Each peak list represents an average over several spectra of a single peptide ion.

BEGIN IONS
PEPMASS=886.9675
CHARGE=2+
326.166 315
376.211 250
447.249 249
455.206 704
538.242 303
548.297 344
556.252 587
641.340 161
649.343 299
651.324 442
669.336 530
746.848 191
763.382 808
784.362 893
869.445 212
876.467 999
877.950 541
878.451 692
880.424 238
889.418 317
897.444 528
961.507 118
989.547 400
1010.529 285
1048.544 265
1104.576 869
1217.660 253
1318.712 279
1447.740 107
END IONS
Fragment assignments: 376.211 [y3+]; 447.249 [y4+]; 548.297 [y5+]; 649.343 [y6+]; 763.382 [y7+]; 876.467 [y8+]; 989.547 [y9+]; 1104.576 [y10+]; 1217.660 [y11+]; 1318.712 [y12+]; 1447.740 [y13+]; 326.166 [b3+]; 455.206 [b4+]; 556.252 [b5+]; 669.336 [b6+]; 784.362 [b7+]; 897.444 [b8+]; 1010.529 [b9+]; 538.242 [b5-H2O+]; 651.324 [b6-H2O+]; 641.340 [a6+]; 869.445 [a8+]; 877.950 [p-H2O++]; 878.451 [p-NH3++]
Plausible peptides:
#1 PDIETLDILNTTATQK	99%
Mods: none | Bond coverage: 11 of 15 | Order taken from the database: P1-I3, T14-K16

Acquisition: The biological material was derived from Zea mays. Spectra were acquired by CID fragmentation.